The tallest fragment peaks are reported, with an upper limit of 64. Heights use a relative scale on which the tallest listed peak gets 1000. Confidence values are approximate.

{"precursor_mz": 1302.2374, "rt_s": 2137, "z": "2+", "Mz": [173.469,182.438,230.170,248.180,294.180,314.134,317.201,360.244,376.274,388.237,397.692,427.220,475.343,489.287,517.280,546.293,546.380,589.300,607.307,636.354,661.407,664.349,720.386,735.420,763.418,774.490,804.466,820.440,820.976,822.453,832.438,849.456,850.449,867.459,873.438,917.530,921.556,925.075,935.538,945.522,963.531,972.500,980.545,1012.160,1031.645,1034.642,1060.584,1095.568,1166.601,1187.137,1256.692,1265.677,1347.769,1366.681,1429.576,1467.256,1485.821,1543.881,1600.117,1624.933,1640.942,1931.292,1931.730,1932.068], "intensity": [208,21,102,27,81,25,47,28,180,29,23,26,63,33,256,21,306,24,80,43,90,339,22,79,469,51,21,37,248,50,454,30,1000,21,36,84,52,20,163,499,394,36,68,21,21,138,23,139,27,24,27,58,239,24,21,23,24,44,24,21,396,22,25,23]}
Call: (tmt)-SAEFVSIPPVPTDLFLDAVK(tmt)
ID confidence: near certain, 99%
Elemental formula: C117[13C]8H197N23[15N]2O34
Theoretical neutral mass: 2602.4664 Da
Mass error: -2.4 ppm
Matched intensity: 83%
Bonds covered: 16 of 19
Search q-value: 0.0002
Taxon: Chaetomium thermophilum
Stretches of unproven order: P9-V10, P11-D13
Matched peaks: intact tag at 230.170 | PPV internal at 294.180 | PTD internal at 314.134 | b1 at 317.201 | a2 at 360.244 | y1 at 376.274 | b2 at 388.237 | PTDL internal at 427.220 | y2 at 475.343 | a3 at 489.287 | b3 at 517.280 | y3 at 546.380 | PPVPTD internal at 607.307 | a4 at 636.354 | y4 at 661.407 | b4 at 664.349 | a5 at 735.420 | b5 at 763.418 | y5 at 774.490 | y13++ at 820.976 | a6 at 822.453 | b6-H2O at 832.438 | b6 at 850.449 | y6 at 921.556 | a7 at 935.538 | b7-H2O at 945.522 | b7 at 963.531 | y7 at 1034.642 | b8 at 1060.584 | y10 at 1347.769 | y12 at 1543.881 | y13 at 1640.942

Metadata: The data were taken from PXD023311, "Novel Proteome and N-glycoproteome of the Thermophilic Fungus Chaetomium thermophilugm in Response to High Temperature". Derived from Thermochaetoides thermophila. Recorded for this sample: strain: CGMCC 3.17990; material: mycelium; medium: CCM medium; time: 3 days growth; temperature: 30, 50 and 55 °C mixed in one TMT set; fraction: 9. Proteins were proteolysed with trypsin. Fragmentation by HCD; spectra measured on Q Exactive Plus.